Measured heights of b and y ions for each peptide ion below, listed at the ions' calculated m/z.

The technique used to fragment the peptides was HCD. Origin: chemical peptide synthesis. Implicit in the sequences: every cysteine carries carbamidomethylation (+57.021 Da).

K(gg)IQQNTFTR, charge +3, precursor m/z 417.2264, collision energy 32
175.119 40 y(1)
212.121 2 y(3)²⁺
242.648 5 b(3)²⁺
262.645 2 y(4)²⁺
276.167 73 y(2)
356.229 31 b(2)
423.235 100 y(3)
484.288 26 b(3)
524.283 52 y(4)
612.346 9 b(4)
638.326 27 y(5)
726.389 3 b(5)
766.384 12 y(6)
894.443 2 y(7)

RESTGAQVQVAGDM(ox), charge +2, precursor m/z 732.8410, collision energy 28
166.053 70 y(1)
281.080 40 y(2)
286.151 3 b(2)
338.102 69 y(3)
365.678 6 b(7)²⁺
373.183 3 b(3)
409.139 100 y(4)
415.212 15 b(8)²⁺
474.231 6 b(4)
479.241 18 b(9)²⁺
508.207 34 y(5)
528.775 20 b(10)²⁺
531.252 3 b(5)
564.294 5 b(11)²⁺
602.289 13 b(6)
636.266 20 y(6)
650.318 4 b(13)²⁺
730.348 34 b(7)
735.334 7 y(7)
829.416 48 b(8)
863.393 2 y(8)
957.475 57 b(9)
1056.543 79 b(10)
1127.580 74 b(11)
1184.602 17 b(12)
1299.629 18 b(13)

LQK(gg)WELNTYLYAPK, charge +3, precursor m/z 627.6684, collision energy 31
147.113 31 y(1)
242.150 51 b(2)
244.166 100 y(2)
315.203 45 y(3)
400.208 12 b(5)²⁺
478.266 49 y(4)
484.288 28 b(3)
591.350 67 y(5)
670.367 9 b(4)
754.413 71 y(6)
799.410 45 b(5)
819.420 11 b(12)²⁺
820.428 21 y(12)²⁺
855.461 80 y(7)
912.494 20 b(6)
969.504 40 y(8)

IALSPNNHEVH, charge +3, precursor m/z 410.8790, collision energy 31
156.077 100 y(1)
185.128 40 b(2)
255.145 10 y(2)
375.170 7 y(6)²⁺
384.188 4 y(3)
423.696 95 y(7)²⁺
467.212 46 y(8)²⁺
521.247 8 y(4)
523.754 4 y(9)²⁺
559.273 6 y(10)²⁺
635.290 8 y(5)
749.333 9 y(6)
846.385 22 y(7)
933.417 9 y(8)

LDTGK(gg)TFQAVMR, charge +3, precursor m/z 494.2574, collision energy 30
175.119 20 y(1)
203.118 3 y(3)²⁺
229.118 40 b(2)
302.665 3 y(5)²⁺
306.159 27 y(2)
315.166 2 b(5)²⁺
330.166 3 b(3)
405.228 32 y(3)
476.265 100 y(4)
547.792 14 y(8)²⁺
576.303 8 y(9)²⁺
588.306 6 b(10)²⁺
604.324 74 y(5)
626.827 13 y(10)²⁺
629.325 5 b(5)
684.340 8 y(11)²⁺
730.373 7 b(6)
751.392 30 y(6)
852.440 56 y(7)
877.441 4 b(7)
1151.599 4 y(9)

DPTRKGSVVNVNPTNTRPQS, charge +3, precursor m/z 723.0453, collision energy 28
106.050 2 y(1)
213.087 2 b(2)
314.135 1 b(3)
331.161 7 y(3)
371.696 2 b(7)²⁺
421.230 4 b(8)²⁺
450.730 45 y(8)²⁺
470.764 12 b(9)²⁺
487.262 4 y(4)
507.752 12 y(9)²⁺
527.786 27 b(10)²⁺
577.320 42 b(11)²⁺
588.310 6 y(5)
614.307 3 y(11)²⁺
634.341 48 b(12)²⁺
655.352 3 b(6)
682.868 3 b(13)²⁺
702.353 14 y(6)
742.384 3 b(7)
803.401 12 y(7)
841.453 7 b(8)
900.453 100 y(8)
918.987 2 b(17)²⁺
940.521 7 b(9)
1014.496 37 y(9)
1054.564 7 b(10)
1113.565 5 y(10)
1153.632 7 b(11)
1227.608 3 y(11)
1267.675 6 b(12)

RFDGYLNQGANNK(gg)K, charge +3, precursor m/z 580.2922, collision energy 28
147.113 11 y(1)
344.690 4 y(5)²⁺
373.201 4 y(6)²⁺
376.690 10 b(6)²⁺
389.251 6 y(2)
419.204 6 b(3)
433.711 9 b(7)²⁺
437.230 6 y(7)²⁺
476.225 13 b(4)
494.252 5 y(8)²⁺
497.741 9 b(8)²⁺
503.294 10 y(3)
526.251 22 b(9)²⁺
617.337 32 y(4)
639.289 100 b(5)
688.374 25 y(5)
745.395 71 y(6)
752.373 68 b(6)
866.416 43 b(7)
873.454 8 y(7)
987.497 6 y(8)
994.474 7 b(8)
1051.496 5 b(9)

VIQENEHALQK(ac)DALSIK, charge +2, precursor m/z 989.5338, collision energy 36
147.113 100 y(1)
213.160 28 b(2)
260.197 60 y(2)
341.218 21 b(3)
347.229 73 y(3)
460.313 20 y(4)
713.346 20 b(6)
850.405 29 b(7)
921.442 69 b(8)
1034.526 34 b(9)
1162.585 27 b(10)
1265.721 25 y(11)
1508.807 22 y(13)

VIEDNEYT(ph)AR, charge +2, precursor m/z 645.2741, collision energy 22
175.119 6 y(1)
213.160 64 b(2)
246.156 12 y(2)
342.202 13 b(3)
427.170 11 y(3)
457.229 8 b(4)
539.198 20 y(8)²⁺
571.272 3 b(5)
590.233 20 y(4)
595.740 20 y(9)²⁺
700.315 7 b(6)
719.276 8 y(5)
833.319 16 y(6)
863.378 3 b(7)
948.346 38 y(7)
1077.388 100 y(8)
1190.473 4 y(9)

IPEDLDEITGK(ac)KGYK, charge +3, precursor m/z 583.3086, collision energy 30
147.113 7 y(1)
211.144 5 b(2)
361.713 2 y(6)²⁺
367.198 7 y(3)
412.237 12 y(7)²⁺
455.214 5 b(4)
468.779 7 y(8)²⁺
495.293 5 y(4)
533.301 5 y(9)²⁺
590.814 7 y(10)²⁺
647.356 10 y(11)²⁺
683.325 2 b(6)
704.870 33 y(12)²⁺
722.420 19 y(6)
769.391 43 y(13)²⁺
812.367 12 b(7)
817.917 100 y(14)²⁺
823.467 33 y(7)
936.551 7 y(8)
1065.594 5 y(9)
1180.621 5 y(10)

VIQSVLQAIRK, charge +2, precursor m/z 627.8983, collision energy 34
147.113 6 y(1)
213.160 25 b(2)
303.214 10 y(2)
341.218 17 b(3)
364.742 4 y(6)²⁺
414.277 1 y(7)²⁺
416.298 8 y(3)
428.250 11 b(4)
457.793 3 y(8)²⁺
487.335 21 y(4)
521.822 31 y(9)²⁺
527.319 3 b(5)
578.364 15 y(10)²⁺
615.394 37 y(5)
640.403 1 b(6)
728.478 76 y(6)
768.461 4 b(7)
827.546 30 y(7)
839.499 1 b(8)
914.578 100 y(8)
1042.637 93 y(9)
1108.684 1 b(10)
1155.721 5 y(10)